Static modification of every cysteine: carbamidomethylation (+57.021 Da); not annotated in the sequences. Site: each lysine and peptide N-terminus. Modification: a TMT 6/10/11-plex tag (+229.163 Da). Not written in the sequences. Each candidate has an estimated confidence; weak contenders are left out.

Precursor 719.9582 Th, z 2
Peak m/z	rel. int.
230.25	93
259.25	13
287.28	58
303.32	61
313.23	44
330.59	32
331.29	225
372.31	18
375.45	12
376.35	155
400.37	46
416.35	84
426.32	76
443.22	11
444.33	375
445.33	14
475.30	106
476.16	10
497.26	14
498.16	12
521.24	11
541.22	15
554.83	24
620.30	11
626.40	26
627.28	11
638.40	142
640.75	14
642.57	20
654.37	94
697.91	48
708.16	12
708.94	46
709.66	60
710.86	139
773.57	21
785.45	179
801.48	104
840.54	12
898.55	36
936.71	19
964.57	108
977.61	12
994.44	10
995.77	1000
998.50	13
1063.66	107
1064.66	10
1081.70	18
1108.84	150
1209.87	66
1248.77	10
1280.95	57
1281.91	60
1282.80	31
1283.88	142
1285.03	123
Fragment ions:
  376.35 y1 +K
  475.30 y2 +V
  638.40 y3 +Y
  785.45 y4 +F
  898.55 y5 +I
  995.77 y6 +P
  1108.84 y7 +L
  554.83 y7²⁺
  331.29 b1 +T
  444.33 b2 +L
  654.37 b4 +PI
  801.48 b5 +F
  964.57 b6 +Y
  1063.66 b7 +V
  426.32 b2-H2O
  303.32 a1
  416.35 a2
  626.40 a4
  773.57 a5
  710.86 p-H2O²⁺
  445.33 b2 M+1
  476.16 y2 M+1
  1064.66 b7 M+1
Best hit: TLPIFYVK
Posterior probability: 99%
Monoisotopic mass: 1437.9001 Da | Precursor error: +1.2 ppm | Bonds covered: 7 of 7 | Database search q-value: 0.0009 | Protein match: Glycogen synthase kinase-3 beta (PAPYR_8683, A0ABQ8UA18) | Location: 152-159 | Neutral mass: 1437.902 Da

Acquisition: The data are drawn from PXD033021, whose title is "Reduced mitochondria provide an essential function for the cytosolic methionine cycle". The sample comes from Paratrimastix pyriformis. Conditions of this sample: material: cells; tmt channels: differential centrifugation subcellular fractions (LOPIT). Proteins were subjected to digestion with trypsin. Acquisition details: instrument Orbitrap Fusion, fragmentation CID. Fragment tolerance: 0.5 m/z.